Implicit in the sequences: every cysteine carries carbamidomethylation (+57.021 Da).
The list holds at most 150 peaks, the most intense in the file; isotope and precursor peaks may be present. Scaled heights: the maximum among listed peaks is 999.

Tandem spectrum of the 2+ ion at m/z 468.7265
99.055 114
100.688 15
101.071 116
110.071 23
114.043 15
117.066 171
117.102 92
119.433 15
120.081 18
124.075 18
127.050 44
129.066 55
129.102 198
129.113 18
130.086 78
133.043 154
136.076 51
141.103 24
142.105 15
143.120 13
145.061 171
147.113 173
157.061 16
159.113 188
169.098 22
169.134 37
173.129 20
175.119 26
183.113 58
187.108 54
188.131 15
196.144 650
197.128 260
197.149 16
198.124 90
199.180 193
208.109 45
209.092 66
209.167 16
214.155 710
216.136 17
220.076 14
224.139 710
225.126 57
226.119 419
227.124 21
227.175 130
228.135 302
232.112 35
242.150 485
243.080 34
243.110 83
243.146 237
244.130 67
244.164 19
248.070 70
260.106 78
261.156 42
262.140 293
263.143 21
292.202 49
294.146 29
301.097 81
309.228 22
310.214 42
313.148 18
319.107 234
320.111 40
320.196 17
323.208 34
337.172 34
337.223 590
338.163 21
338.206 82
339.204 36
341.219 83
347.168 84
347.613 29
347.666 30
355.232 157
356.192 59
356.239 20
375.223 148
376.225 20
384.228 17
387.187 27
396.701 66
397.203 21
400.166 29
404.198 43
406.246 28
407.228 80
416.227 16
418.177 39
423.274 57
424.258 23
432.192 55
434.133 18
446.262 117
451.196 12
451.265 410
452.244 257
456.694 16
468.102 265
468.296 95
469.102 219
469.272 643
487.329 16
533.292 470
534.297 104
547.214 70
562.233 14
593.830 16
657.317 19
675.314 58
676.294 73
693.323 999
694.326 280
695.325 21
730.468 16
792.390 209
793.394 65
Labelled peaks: 117.066 -> a2+ | 127.050 -> b2-H2O+ | 129.102 -> y1-H2O+ | 130.086 -> y1-NH3+ | 133.043 -> C(cam) immonium | 145.061 -> b2+ | 147.113 -> y1+ | 216.136 -> a3+ | 226.119 -> b3-H2O+ | 227.124 -> b3-H2O+ isotope | 244.130 -> b3+ | 262.140 -> y2+ | 263.143 -> y2+ isotope | 301.097 -> internal-CSA-H2O | 319.107 -> internal-CSA | 320.111 -> internal-CSA isotope | 338.163 -> y6-H2O++ | 347.168 -> y6++ | 347.666 -> y6++ isotope | 375.223 -> y3+ | 376.225 -> y3+ isotope | 387.187 -> internal-SAID | 396.701 -> y7++ | 397.203 -> y7++ isotope | 418.177 -> internal-VCSA | 432.192 -> internal-CSAI | 446.262 -> y4+ | 533.292 -> y5+ | 534.297 -> y5+ isotope | 562.233 -> b6+ | 675.314 -> b7+ | 676.294 -> y6-NH3+ | 693.323 -> y6+ | 694.326 -> y6+ isotope | 695.325 -> y6+ 2nd isotope | 792.390 -> y7+ | 793.394 -> y7+ isotope
Potential peptides:
* GSVCSAIDK [99%]
Modified residues: only the fixed ones
Molecular formula: C37H65N11O15S
Precursor error: +0.2 ppm
Share of listed intensity explained: 36%
Backbone bonds with an ion: 7 of 8
Source protein: Mitogen-activated protein kinase 13 (MAPK13, O15264)
Location: 37-45
Taxon: Homo sapiens
Precursor neutral mass: 935.438 Da
Order not shown by the fragments: G1-S2

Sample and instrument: The sample comes from Homo sapiens. Sample details: treatment: GSK3 beta + SAPK4 (MAPK13) + CK1 delta kinases. Proteins were digested with trypsin. Setup: Orbitrap Exploris 480, HCD.